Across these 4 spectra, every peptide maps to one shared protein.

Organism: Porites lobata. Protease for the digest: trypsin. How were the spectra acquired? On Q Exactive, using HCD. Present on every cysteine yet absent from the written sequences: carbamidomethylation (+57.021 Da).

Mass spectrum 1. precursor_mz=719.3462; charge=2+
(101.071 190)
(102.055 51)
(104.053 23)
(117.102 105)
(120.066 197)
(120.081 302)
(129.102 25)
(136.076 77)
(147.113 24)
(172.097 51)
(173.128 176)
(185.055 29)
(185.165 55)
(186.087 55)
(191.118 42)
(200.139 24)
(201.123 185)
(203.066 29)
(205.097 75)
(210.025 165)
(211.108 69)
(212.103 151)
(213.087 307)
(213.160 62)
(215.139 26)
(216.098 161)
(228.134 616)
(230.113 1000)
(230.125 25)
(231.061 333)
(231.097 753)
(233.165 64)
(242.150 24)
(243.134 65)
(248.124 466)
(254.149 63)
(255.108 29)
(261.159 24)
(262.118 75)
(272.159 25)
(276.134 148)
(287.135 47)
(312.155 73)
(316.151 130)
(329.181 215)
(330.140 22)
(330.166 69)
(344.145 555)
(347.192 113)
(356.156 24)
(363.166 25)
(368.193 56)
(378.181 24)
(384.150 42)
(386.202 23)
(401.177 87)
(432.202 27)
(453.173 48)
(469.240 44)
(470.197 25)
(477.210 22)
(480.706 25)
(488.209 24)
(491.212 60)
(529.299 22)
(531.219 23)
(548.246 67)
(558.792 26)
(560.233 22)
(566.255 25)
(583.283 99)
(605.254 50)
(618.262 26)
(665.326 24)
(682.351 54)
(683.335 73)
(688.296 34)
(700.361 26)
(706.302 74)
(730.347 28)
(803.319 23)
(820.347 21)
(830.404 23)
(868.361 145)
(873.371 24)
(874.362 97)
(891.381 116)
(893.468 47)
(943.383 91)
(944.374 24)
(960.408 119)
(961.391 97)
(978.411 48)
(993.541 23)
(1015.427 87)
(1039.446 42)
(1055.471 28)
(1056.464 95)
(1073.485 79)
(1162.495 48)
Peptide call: DDLFNTNASIVQT (confident, 99%)
Peaks accounted for: y1 = 120.07; y2 = 248.12; y3 = 347.19; b2 = 231.06; b3 = 344.15; b4 = 491.21; b5 = 605.25; b6 = 706.30; b7 = 820.35; b8 = 891.38; b9 = 978.41; y1-H2O = 102.06; y2-H2O = 230.11; y2-NH3 = 231.10; y3-H2O = 329.18; y3-NH3 = 330.17; y5-H2O = 529.30; b6-H2O = 688.30; b7-NH3 = 803.32; b8-H2O = 873.37; b8-NH3 = 874.36; b9-H2O = 960.41; b9-NH3 = 961.39; b10-H2O = 1073.49; a2 = 203.07; a3 = 316.15; SI-CO internal = 173.13; IV-CO internal = 185.17; NA internal = 186.09; VQ-CO internal = 200.14; SI internal = 201.12; IV internal = 213.16; NT internal = 216.10; VQ internal = 228.13; LF-CO internal = 233.17; ASI-H2O internal = 254.15; LF internal = 261.16; FN internal = 262.12; ASI internal = 272.16; TNA internal = 287.14; NTN internal = 330.14; FNT internal = 363.17; NASI internal = 386.20; NTNA internal = 401.18; FNTN internal = 477.21; Imm-Q = 101.07; Imm-F = 120.08

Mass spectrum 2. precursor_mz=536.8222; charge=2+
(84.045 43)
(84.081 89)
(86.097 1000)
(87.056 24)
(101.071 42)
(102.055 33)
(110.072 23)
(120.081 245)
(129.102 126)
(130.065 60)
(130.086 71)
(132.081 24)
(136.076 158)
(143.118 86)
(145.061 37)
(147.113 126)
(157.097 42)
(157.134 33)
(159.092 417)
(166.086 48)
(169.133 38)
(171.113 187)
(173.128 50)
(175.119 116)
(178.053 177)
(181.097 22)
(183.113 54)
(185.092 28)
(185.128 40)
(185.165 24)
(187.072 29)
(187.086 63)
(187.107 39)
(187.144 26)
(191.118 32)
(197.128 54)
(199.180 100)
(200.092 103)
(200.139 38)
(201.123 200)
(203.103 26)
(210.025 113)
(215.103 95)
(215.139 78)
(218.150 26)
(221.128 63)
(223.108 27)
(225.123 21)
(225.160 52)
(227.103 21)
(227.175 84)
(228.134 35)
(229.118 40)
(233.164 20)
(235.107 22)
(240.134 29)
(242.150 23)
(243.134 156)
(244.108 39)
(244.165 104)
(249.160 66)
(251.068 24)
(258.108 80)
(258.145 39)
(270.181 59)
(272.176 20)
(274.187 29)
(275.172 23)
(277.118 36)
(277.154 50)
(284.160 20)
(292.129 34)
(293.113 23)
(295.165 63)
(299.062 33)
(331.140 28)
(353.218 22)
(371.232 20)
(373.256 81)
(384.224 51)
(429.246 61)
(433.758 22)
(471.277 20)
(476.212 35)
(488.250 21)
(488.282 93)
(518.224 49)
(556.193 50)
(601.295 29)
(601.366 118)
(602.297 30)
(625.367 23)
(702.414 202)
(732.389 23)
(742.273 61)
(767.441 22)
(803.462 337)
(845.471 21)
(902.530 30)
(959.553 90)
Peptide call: LGVTTLDVVR (probable, 90%) / IGVTTLDVVR (unlikely, 10%)
Peaks accounted for for the first candidate: y1 = 175.12; y2 = 274.19; y3 = 373.26; y4 = 488.28; y5 = 601.37; y6 = 702.41; y7 = 803.46; y8 = 902.53; y9 = 959.55; b2 = 171.11; b3 = 270.18; b4 = 371.23; y9-H2O²⁺ = 471.28; b4-H2O = 353.22; a2 = 143.12; GVT-H2O internal = 240.13; GVT internal = 258.15; Imm-L/I = 86.10

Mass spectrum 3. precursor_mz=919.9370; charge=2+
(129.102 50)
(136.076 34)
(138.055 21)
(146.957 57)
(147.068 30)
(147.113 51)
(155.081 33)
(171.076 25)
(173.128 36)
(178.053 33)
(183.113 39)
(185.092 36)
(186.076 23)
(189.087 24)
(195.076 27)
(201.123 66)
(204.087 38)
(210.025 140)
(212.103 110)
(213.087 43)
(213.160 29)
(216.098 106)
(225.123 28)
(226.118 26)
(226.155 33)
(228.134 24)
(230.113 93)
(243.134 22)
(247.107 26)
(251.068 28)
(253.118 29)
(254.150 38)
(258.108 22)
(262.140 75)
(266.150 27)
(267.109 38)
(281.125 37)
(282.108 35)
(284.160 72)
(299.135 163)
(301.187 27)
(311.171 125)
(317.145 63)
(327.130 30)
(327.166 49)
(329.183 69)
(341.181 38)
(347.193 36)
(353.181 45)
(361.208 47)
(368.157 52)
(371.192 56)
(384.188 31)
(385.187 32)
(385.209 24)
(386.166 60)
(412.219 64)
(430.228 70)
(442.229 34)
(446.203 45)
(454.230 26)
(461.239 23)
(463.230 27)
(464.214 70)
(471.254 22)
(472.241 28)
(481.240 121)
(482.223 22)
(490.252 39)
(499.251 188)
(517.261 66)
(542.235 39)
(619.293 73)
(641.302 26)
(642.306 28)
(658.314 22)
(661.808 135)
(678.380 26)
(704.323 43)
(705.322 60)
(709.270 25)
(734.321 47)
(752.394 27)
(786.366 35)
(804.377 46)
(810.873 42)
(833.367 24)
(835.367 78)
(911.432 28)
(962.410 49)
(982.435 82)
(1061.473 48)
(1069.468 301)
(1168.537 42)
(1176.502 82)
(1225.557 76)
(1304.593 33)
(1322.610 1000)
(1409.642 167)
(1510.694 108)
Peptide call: LSQTSPGVSFTDEEVDK (confident, 99%)
Peaks accounted for: y1 = 147.11; y2 = 262.14; y3 = 361.21; y4 = 490.25; y5 = 619.29; y6 = 734.32; y7 = 835.37; y8 = 982.44; y9 = 1069.47; y10 = 1168.54; y11 = 1225.56; y12 = 1322.61; y12²⁺ = 661.81; y13 = 1409.64; y13²⁺ = 705.32; y14 = 1510.69; b2 = 201.12; b3 = 329.18; b4 = 430.23; b5 = 517.26; y1-H2O = 129.10; y4-H2O = 472.24; y12-H2O = 1304.59; y15-H2O²⁺ = 810.87; b2-H2O = 183.11; b3-H2O = 311.17; b4-H2O = 412.22; b5-H2O = 499.25; b8-H2O = 752.39; a2 = 173.13; a3 = 301.19; PG internal = 155.08; TS-H2O internal = 171.08; SP internal = 185.09; TS internal = 189.09; QT-H2O internal = 212.10; SQ internal = 216.10; QT internal = 230.11; PGV internal = 254.15; SQT-H2O internal = 299.14; SQT internal = 317.15; SPGV internal = 341.18

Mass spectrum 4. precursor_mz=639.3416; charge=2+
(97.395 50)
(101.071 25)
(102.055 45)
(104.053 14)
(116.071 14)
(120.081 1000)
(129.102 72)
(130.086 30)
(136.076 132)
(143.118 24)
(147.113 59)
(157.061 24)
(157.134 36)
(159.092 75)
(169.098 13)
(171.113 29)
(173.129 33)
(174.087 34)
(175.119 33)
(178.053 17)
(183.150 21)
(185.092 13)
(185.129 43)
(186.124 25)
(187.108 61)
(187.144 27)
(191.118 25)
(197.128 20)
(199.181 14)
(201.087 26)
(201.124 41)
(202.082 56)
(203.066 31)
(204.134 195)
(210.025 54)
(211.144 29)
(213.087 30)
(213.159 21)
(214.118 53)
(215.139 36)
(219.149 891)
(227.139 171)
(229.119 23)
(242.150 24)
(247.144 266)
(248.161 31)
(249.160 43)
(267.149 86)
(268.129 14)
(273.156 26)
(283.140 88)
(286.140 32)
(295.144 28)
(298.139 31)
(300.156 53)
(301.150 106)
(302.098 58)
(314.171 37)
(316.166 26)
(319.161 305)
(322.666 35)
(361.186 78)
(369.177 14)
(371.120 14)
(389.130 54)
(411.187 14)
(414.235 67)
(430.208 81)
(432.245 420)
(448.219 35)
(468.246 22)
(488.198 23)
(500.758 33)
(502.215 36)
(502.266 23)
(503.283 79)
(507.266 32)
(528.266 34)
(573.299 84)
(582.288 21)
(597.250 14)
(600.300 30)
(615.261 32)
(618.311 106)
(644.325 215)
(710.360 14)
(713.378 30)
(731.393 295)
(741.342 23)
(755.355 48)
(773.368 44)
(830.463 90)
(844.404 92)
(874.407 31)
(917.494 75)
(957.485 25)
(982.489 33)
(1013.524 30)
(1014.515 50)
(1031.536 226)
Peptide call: FVNSVLDALN(+0.98)GK (confident, 99%)
Peaks accounted for: y1 = 147.11; y2 = 204.13; y3 = 319.16; y4 = 432.25; y5 = 503.28; y6 = 618.31; y7 = 731.39; y8 = 830.46; y9 = 917.49; y10 = 1031.54; b2 = 247.14; b3 = 361.19; b4 = 448.22; y1-H2O = 129.10; y1-NH3 = 130.09; y2-H2O = 186.12; y2-NH3 = 187.11; y3-H2O = 301.15; y4-H2O = 414.24; y6-H2O = 600.30; y7-H2O = 713.38; y10-H2O = 1013.52; y10-NH3 = 1014.52; y10-H2O²⁺ = 507.27; b4-H2O = 430.21; a2 = 219.15; AL-CO internal = 157.13; NS-CO internal = 174.09; AL internal = 185.13; LD-CO internal = 201.12; NS internal = 202.08; VL internal = 213.16; VN internal = 214.12; LD internal = 229.12; LN(+0.98)G internal = 286.14; LDA internal = 300.16; Imm-F = 120.08

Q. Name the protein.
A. Malate dehydrogenase (PLOB_00047533, A0ABN8PVY9).

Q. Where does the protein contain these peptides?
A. DDLFNTNASIVQT (113-125), LGVTTLDVVR (169-178), LSQTSPGVSFTDEEVDK (211-227), FVNSVLDALNGK (260-271).

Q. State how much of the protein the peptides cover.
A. A total of 52 of 339 residues (15%).